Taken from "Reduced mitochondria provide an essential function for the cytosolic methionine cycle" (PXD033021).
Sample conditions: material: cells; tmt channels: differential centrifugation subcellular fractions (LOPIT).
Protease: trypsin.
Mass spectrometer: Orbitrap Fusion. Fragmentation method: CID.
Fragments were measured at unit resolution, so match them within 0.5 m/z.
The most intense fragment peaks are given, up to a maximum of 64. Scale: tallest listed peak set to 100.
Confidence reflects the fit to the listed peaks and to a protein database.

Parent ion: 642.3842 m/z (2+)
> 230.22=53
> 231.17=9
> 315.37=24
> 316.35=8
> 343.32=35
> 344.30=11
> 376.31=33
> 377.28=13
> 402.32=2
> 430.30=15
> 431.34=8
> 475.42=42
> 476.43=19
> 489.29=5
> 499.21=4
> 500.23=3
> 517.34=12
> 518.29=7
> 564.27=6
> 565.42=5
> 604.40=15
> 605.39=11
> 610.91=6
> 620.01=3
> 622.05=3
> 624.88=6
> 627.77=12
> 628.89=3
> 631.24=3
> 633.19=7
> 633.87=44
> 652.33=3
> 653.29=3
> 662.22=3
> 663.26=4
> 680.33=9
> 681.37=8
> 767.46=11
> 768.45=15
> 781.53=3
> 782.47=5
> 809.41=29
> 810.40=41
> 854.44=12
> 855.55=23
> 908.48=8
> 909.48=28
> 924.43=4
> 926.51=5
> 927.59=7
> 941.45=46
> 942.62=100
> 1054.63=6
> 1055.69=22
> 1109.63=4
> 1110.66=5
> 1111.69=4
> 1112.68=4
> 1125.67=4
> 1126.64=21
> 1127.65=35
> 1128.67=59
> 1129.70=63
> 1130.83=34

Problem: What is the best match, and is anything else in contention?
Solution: [+229.1629]-ISSYEVK[+229.1629] [confident, 99%]

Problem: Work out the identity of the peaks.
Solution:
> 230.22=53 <?>
> 231.17=9 <?>
> 315.37=24 <a1>
> 316.35=8 <?>
> 343.32=35 <b1>
> 344.30=11 <?>
> 376.31=33 <y1>
> 377.28=13 <?>
> 402.32=2 <a2>
> 430.30=15 <b2>
> 431.34=8 <?>
> 475.42=42 <y2>
> 476.43=19 <?>
> 489.29=5 <a3>
> 499.21=4 <?>
> 500.23=3 <?>
> 517.34=12 <b3>
> 518.29=7 <?>
> 564.27=6 <?>
> 565.42=5 <?>
> 604.40=15 <y3>
> 605.39=11 <?>
> 610.91=6 <?>
> 620.01=3 <?>
> 622.05=3 <?>
> 624.88=6 <?>
> 627.77=12 <?>
> 628.89=3 <?>
> 631.24=3 <?>
> 633.19=7 <?>
> 633.87=44 <precursor-H2O^2>
> 652.33=3 <?>
> 653.29=3 <?>
> 662.22=3 <?>
> 663.26=4 <?>
> 680.33=9 <b4>
> 681.37=8 <?>
> 767.46=11 <y4>
> 768.45=15 <?>
> 781.53=3 <a5>
> 782.47=5 <?>
> 809.41=29 <b5>
> 810.40=41 <?>
> 854.44=12 <y5>
> 855.55=23 <?>
> 908.48=8 <b6>
> 909.48=28 <?>
> 924.43=4 <y6-NH3>
> 926.51=5 <?>
> 927.59=7 <?>
> 941.45=46 <y6>
> 942.62=100 <?>
> 1054.63=6 <?>
> 1055.69=22 <?>
> 1109.63=4 <?>
> 1110.66=5 <?>
> 1111.69=4 <?>
> 1112.68=4 <?>
> 1125.67=4 <?>
> 1126.64=21 <?>
> 1127.65=35 <?>
> 1128.67=59 <?>
> 1129.70=63 <?>
> 1130.83=34 <?>

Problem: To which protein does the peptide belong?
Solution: DNA sliding clamp PCNA (PAPYR_299, A0ABQ8UY56), residues 111 to 117.

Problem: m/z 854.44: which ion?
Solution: m/z 854.44 is y5: the last 5 residues (SYEVK), charge 1+.

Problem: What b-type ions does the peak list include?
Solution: b1, b2, b3, b4, b5 and b6.